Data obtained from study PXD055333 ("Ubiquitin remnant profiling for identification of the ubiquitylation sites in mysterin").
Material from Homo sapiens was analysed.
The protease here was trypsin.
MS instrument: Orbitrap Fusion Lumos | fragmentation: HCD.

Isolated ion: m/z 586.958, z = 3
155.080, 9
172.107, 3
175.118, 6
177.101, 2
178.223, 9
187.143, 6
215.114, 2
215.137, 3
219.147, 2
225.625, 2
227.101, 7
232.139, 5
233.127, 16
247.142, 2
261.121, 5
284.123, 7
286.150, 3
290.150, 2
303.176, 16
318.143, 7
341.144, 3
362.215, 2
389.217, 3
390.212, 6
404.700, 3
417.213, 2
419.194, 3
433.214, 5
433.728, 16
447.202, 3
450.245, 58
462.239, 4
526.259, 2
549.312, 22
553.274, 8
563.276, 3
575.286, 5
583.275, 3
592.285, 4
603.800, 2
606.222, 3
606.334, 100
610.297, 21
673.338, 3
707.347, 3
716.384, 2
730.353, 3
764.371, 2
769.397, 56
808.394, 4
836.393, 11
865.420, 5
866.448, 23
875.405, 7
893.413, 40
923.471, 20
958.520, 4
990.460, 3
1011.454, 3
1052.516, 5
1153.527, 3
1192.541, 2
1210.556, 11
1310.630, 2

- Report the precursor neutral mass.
  Result 1757.852 Da; calc: (m/z − 1.00728) × 3.

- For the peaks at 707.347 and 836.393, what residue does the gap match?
  Measured gap 129.046 versus residue mass 129.043: a match to glutamate (E).

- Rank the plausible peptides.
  {"K(gg)FYGPEGPYGVFAGR": 0.99}

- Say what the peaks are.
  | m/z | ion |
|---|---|
| 175.118 | y(1) |
| 232.139 | y(2) |
| 303.176 | y(3) |
| 450.245 | y(4) |
| 225.625 | y(4)++ |
| 549.312 | y(5) |
| 606.334 | y(6) |
| 769.397 | y(7) |
| 866.448 | y(8) |
| 433.728 | y(8)++ |
| 923.471 | y(9) |
| 462.239 | y(9)++ |
| 1052.516 | y(10) |
| 575.286 | y(11)++ |
| 603.800 | y(12)++ |
| 390.212 | b(2) |
| 553.274 | b(3) |
| 610.297 | b(4) |
| 707.347 | b(5) |
| 836.393 | b(6) |
| 893.413 | b(7) |
| 990.460 | b(8) |
| 1153.527 | b(9) |
| 1210.556 | b(10) |
| 764.371 | b(13)++ |
| 215.114 | y(2)-NH3 |
| 286.150 | y(3)-NH3 |
| 433.214 | y(4)-NH3 |
| 592.285 | b(4)-H2O |
| 875.405 | b(7)-H2O |
| 1192.541 | b(10)-H2O |
| 362.215 | a(2) |
| 808.394 | a(6) |
| 865.420 | a(7) |
| 155.080 | internal GP |
| 219.147 | internal VF-CO |
| 227.101 | internal PE |
| 233.127 | internal PY-CO |
| 247.142 | internal VF |
| 261.121 | internal PY |
| 284.123 | internal GPE |
| 318.143 | internal YGP |
| 341.144 | internal GPEG |
| 417.213 | internal PYGV |

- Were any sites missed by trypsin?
  Missed cleavages: none.

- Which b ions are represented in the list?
  b2, b3, b4, b5, b6, b7, b8, b9, b10 and b13.